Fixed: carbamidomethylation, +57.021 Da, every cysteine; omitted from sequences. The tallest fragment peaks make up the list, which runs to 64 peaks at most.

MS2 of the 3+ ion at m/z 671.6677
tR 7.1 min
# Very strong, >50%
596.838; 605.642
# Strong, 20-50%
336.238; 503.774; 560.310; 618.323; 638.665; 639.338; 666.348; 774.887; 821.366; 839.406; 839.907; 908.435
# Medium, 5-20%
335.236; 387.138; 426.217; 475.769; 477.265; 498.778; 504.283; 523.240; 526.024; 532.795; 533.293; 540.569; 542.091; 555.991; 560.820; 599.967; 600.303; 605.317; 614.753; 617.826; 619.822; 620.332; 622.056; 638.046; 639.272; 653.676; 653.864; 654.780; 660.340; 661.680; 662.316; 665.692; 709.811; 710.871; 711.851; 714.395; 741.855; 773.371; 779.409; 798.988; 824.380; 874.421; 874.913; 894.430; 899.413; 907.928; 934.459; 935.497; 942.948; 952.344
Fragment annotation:
y8 821.366
y15++ 774.887
y16++ +E 839.406
y17++ +H 907.928
b7 779.409
b8 +D 894.430
b11++ +LGK 596.838
b13++ +GG 653.864
b14++ +N 710.871
b16++ +EE 839.907
y17-NH3++ 899.413
b17-H2O++ 874.421
b17-NH3++ 874.913
y17++ M+1 908.435
Plausible peptides:
1) VVHEKADDLGKGGNEESTK (confidence 99%)
Theoretical neutral mass: 2011.9811 Da; Precursor error: +0.1 ppm; Intensity explained: 32%; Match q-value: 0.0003; Source protein: Superoxide dismutase [Cu-Zn] (SOD1, P00441); Residues: 119-137; Organism: Homo sapiens; Precursor neutral mass: 2011.981 Da; Termini: one end was not made by the enzyme

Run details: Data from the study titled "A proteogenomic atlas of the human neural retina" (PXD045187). The sample originates from Homo sapiens. Experimental condition: material: neural retina; clinical group: healthy (no visual impairment). The digesting enzyme was chymotrypsin. Spectra from timsTOF Pro 2.